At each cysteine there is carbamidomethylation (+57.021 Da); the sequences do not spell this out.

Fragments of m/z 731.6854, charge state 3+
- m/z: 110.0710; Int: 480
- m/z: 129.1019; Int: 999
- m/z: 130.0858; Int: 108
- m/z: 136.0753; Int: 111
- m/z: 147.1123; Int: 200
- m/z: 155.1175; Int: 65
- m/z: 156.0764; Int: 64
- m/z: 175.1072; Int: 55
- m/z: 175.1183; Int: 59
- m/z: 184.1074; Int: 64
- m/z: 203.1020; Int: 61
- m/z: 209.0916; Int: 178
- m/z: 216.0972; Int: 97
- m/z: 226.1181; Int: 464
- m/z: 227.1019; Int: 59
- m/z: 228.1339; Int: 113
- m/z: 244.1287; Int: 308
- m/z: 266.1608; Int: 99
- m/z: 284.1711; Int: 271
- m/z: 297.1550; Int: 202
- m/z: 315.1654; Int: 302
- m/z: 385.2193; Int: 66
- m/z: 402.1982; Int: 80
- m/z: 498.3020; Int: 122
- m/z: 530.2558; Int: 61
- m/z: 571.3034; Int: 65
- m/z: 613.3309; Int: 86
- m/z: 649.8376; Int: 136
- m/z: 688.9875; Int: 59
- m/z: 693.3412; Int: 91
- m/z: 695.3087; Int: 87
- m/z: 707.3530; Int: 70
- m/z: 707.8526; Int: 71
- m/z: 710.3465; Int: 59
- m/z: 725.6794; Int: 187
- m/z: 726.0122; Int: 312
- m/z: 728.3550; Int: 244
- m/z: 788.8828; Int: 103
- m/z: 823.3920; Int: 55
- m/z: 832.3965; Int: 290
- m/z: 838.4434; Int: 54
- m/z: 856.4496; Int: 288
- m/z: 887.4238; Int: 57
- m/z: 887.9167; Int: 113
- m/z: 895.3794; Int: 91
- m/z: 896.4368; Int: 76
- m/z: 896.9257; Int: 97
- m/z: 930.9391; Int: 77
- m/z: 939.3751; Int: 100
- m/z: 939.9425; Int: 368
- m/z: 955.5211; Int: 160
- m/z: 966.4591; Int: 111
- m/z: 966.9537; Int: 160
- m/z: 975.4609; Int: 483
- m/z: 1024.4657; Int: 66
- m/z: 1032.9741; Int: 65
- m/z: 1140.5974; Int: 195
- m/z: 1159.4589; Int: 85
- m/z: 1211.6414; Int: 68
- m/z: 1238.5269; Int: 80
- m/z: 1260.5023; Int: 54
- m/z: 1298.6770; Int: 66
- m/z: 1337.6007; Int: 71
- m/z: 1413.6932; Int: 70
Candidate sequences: {"DKASQSYDSAGQVKDDLTHK": 0.99}
Mods: none
Theoretical neutral mass: 2192.0346 Da
Error: -0.1 ppm
Explained intensity: 87%
Backbone bonds with an ion: 18 of 19
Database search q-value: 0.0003
Ions assigned:
- m/z: 110.0710; Int: 480 [immonium H]
- m/z: 129.1019; Int: 999 [y1-H2O]
- m/z: 130.0858; Int: 108 [y1-NH3]
- m/z: 136.0753; Int: 111 [immonium Y]
- m/z: 147.1123; Int: 200 [y1]
- m/z: 155.1175; Int: 65 [unknown]
- m/z: 156.0764; Int: 64 [unknown]
- m/z: 175.1072; Int: 55 [unknown]
- m/z: 175.1183; Int: 59 [unknown]
- m/z: 184.1074; Int: 64 [y3-H2O 2+]
- m/z: 203.1020; Int: 61 [unknown]
- m/z: 209.0916; Int: 178 [unknown]
- m/z: 216.0972; Int: 97 [internal-SQ]
- m/z: 226.1181; Int: 464 [b2-H2O]
- m/z: 227.1019; Int: 59 [b2-NH3]
- m/z: 228.1339; Int: 113 [internal-QV]
- m/z: 244.1287; Int: 308 [b2]
- m/z: 266.1608; Int: 99 [y2-H2O]
- m/z: 284.1711; Int: 271 [y2]
- m/z: 297.1550; Int: 202 [b3-H2O]
- m/z: 315.1654; Int: 302 [b3]
- m/z: 385.2193; Int: 66 [y3]
- m/z: 402.1982; Int: 80 [b4]
- m/z: 498.3020; Int: 122 [y4]
- m/z: 530.2558; Int: 61 [b5]
- m/z: 571.3034; Int: 65 [unknown]
- m/z: 613.3309; Int: 86 [y5]
- m/z: 649.8376; Int: 136 [y12 2+]
- m/z: 688.9875; Int: 59 [unknown]
- m/z: 693.3412; Int: 91 [y19 3+]
- m/z: 695.3087; Int: 87 [unknown]
- m/z: 707.3530; Int: 70 [y13 2+]
- m/z: 707.8526; Int: 71 [y13 2+ M+1]
- m/z: 710.3465; Int: 59 [y6-H2O]
- m/z: 725.6794; Int: 187 [precursor-H2O 3+]
- m/z: 726.0122; Int: 312 [precursor-NH3 3+]
- m/z: 728.3550; Int: 244 [y6]
- m/z: 788.8828; Int: 103 [y14 2+]
- m/z: 823.3920; Int: 55 [y15-H2O 2+]
- m/z: 832.3965; Int: 290 [y15 2+]
- m/z: 838.4434; Int: 54 [y7-H2O]
- m/z: 856.4496; Int: 288 [y7]
- m/z: 887.4238; Int: 57 [y16-H2O 2+]
- m/z: 887.9167; Int: 113 [y16-NH3 2+]
- m/z: 895.3794; Int: 91 [b8]
- m/z: 896.4368; Int: 76 [unknown]
- m/z: 896.9257; Int: 97 [unknown]
- m/z: 930.9391; Int: 77 [y17-H2O 2+]
- m/z: 939.3751; Int: 100 [unknown]
- m/z: 939.9425; Int: 368 [y17 2+]
- m/z: 955.5211; Int: 160 [y8]
- m/z: 966.4591; Int: 111 [y18-H2O 2+]
- m/z: 966.9537; Int: 160 [y18-NH3 2+]
- m/z: 975.4609; Int: 483 [y18 2+]
- m/z: 1024.4657; Int: 66 [unknown]
- m/z: 1032.9741; Int: 65 [unknown]
- m/z: 1140.5974; Int: 195 [y10]
- m/z: 1159.4589; Int: 85 [unknown]
- m/z: 1211.6414; Int: 68 [y11]
- m/z: 1238.5269; Int: 80 [b12]
- m/z: 1260.5023; Int: 54 [unknown]
- m/z: 1298.6770; Int: 66 [y12]
- m/z: 1337.6007; Int: 71 [b13]
- m/z: 1413.6932; Int: 70 [y13]

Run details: Alkaline extraction (pH 12.5), acid precipitation (pH 4.5), resolubilization at pH 7.2, 3 kDa ultrafiltration; DTT/IAA, S-trap trypsin digestion; nanoLC C18 100-min gradient, Orbitrap Exploris 480 DDA. enzyme=trypsin. Precursors were fragmented using HCD; instrument: Orbitrap Exploris 480.